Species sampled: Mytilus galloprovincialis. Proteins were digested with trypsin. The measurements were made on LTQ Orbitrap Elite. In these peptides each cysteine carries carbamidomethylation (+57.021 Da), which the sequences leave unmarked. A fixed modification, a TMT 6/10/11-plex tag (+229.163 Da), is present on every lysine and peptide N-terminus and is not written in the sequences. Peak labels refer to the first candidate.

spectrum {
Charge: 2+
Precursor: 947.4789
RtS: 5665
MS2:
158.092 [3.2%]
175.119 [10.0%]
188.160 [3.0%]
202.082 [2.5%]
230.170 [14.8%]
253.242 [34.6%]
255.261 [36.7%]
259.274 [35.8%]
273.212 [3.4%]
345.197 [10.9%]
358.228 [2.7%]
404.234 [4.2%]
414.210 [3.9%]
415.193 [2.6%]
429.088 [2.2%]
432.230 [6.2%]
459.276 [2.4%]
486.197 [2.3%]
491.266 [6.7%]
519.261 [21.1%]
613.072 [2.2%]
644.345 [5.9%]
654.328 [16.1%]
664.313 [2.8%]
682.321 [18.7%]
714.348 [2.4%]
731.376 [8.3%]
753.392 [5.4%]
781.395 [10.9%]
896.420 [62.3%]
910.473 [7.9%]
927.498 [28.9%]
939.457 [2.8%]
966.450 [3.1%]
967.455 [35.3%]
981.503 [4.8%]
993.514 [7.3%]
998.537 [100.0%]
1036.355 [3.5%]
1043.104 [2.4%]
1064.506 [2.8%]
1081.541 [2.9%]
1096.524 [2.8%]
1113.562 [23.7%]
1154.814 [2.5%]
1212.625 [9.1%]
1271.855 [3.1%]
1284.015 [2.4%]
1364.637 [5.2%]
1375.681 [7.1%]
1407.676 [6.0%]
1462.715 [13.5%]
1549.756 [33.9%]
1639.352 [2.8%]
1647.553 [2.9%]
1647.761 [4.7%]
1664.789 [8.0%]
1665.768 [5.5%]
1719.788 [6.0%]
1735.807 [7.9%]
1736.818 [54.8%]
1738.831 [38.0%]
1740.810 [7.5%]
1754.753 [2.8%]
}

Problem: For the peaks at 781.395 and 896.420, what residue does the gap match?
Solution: Delta = 115.025; match: aspartate (D) (residue mass 115.027).

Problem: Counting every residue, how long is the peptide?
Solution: It has 17 residues.

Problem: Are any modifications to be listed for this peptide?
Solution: No reportable modification.

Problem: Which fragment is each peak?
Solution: y1 175.119, y7 644.345, y8 731.376, y10 927.498, y11 998.537, y12 1113.562, y13 1212.625, y14 1375.681, y15 1462.715, y16 1549.756, b1 345.197, b2 432.230, b3 519.261, b4 682.321, b5 781.395, b6 896.420, b7 967.455, b8 1064.506, b12 1364.637, y1-NH3 158.092, y4-NH3 414.210, y8-NH3 714.348, y10-NH3 910.473, y11-NH3 981.503, y12-NH3 1096.524, b4-H2O 664.313, a2 404.234, a3 491.266, a4 654.328, a5 753.392, a7 939.457, int(SGG) 202.082, intact tag 230.170

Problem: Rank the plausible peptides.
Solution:
1. DSSYVDAPVSGGVNAAR, 0.99

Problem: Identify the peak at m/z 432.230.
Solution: The ion b2 gives the peak at m/z 432.230; it corresponds to the first 2 residues (DS), charge 1+.

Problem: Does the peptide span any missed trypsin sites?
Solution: It has none.